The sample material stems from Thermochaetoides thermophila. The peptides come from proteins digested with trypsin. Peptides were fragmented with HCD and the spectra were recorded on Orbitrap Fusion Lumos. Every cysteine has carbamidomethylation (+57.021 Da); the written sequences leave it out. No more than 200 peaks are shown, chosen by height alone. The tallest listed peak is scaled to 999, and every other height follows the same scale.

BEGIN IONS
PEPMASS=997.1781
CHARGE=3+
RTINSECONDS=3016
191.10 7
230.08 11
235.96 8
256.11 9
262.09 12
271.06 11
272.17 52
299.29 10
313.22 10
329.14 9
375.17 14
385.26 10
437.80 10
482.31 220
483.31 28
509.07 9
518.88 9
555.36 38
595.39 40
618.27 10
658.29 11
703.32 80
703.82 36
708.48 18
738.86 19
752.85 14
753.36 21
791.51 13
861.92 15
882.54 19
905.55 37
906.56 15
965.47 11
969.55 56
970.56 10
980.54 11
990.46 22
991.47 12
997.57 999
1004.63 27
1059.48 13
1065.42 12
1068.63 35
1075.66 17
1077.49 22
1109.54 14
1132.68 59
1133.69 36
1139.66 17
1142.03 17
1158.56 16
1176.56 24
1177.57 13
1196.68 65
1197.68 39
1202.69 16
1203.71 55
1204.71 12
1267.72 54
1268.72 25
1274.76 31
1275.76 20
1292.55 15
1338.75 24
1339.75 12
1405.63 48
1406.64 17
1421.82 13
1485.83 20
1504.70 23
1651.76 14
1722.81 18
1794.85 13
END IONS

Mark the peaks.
[(230.08, "int. GGD"), (262.09, "int. NM(+15.99)"), (272.17, "y2"), (329.14, "int. VGGD"), (375.17, "int. NM(+15.99)L"), (385.26, "y3"), (482.31, "y4"), (483.31, "y4 13C"), (595.39, "y5"), (703.32, "b16(2+)"), (703.82, "b16(2+) 13C"), (708.48, "y6"), (752.85, "b17(2+)"), (753.36, "b17(2+) 13C"), (791.51, "y7-CH4SO"), (905.55, "y8-CH4SO"), (906.56, "y8-CH4SO 13C"), (969.55, "y8"), (970.56, "y8 13C"), (990.46, "b11"), (1004.63, "y9-CH4SO"), (1059.48, "b12-H2O"), (1068.63, "y9"), (1075.66, "y10-CH4SO"), (1077.49, "b12"), (1132.68, "y11-CH4SO"), (1133.69, "y11-CH4SO 13C"), (1139.66, "y10"), (1158.56, "b13-H2O"), (1176.56, "b13"), (1177.57, "b13 13C"), (1196.68, "y11"), (1197.68, "y11 13C"), (1267.72, "y12"), (1268.72, "y12 13C"), (1274.76, "y13-CH4SO"), (1275.76, "y13-CH4SO 13C"), (1338.75, "y13"), (1339.75, "y13 13C"), (1405.63, "b16"), (1406.64, "b16 13C"), (1421.82, "y14-CH4SO"), (1485.83, "y14"), (1504.70, "b17"), (1651.76, "b18"), (1722.81, "b19")]

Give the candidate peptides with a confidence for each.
{"LGGIGPHDGADSVGGDVFAAGAVNM(+15.99)LLPLPR": "secure"}